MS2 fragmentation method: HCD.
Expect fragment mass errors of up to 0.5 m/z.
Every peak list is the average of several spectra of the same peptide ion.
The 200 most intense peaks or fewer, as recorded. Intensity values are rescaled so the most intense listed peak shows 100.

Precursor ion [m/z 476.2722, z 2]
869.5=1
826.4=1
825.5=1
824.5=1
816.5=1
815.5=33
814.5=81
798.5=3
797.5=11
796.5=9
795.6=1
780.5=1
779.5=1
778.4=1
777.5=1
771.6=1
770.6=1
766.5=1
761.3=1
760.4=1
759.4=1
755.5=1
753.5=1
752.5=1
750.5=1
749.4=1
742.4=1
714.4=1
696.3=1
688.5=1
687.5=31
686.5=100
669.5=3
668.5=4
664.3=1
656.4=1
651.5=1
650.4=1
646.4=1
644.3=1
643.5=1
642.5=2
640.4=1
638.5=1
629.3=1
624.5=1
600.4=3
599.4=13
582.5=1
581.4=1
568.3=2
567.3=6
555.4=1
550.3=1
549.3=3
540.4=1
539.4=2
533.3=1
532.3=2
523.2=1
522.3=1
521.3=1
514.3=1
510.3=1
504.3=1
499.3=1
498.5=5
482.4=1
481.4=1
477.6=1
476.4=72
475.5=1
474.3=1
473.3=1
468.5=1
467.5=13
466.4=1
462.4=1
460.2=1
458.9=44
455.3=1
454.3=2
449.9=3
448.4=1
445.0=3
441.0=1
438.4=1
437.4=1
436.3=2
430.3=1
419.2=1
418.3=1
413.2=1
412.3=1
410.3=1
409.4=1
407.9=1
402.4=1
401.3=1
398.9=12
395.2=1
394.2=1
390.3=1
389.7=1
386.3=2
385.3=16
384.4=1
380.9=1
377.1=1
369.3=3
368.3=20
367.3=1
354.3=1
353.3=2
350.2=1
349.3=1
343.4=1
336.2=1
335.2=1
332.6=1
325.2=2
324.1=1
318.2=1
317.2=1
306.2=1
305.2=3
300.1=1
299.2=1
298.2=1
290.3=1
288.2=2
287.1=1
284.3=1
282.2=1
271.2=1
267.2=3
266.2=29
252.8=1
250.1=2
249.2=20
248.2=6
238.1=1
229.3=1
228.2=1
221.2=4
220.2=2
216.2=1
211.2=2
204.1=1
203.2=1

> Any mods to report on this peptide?
No modifications to list.

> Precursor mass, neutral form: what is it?
Using (m/z − 1.00728) × 2, the mass is 950.530 Da.

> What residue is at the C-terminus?
R, arginine.

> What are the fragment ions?
y3 (385.3), y4 (498.5), y5 (599.4), y6 (686.5), y7 (814.5), b2 (266.2), b5 (567.3), y3-NH3 (368.3), y6-H2O (668.5), y7-H2O (796.5), y7-NH3 (797.5), y7-H2O++ (398.9), b2-H2O (248.2), b2-NH3 (249.2), b5-H2O (549.3), a3 (325.2), precursor-H2O++ (467.5), y3-NH3 M+1 (369.3), y3 M+1 (386.3), y4 M+1 (499.3), b5-H2O M+1 (550.3), b5 M+1 (568.3), y5 M+1 (600.4), y6 M+1 (687.5), y7-NH3 M+1 (798.5), y7 M+1 (815.5)

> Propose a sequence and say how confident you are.
HQSTLPLR
Estimated confidence: almost certain, 99%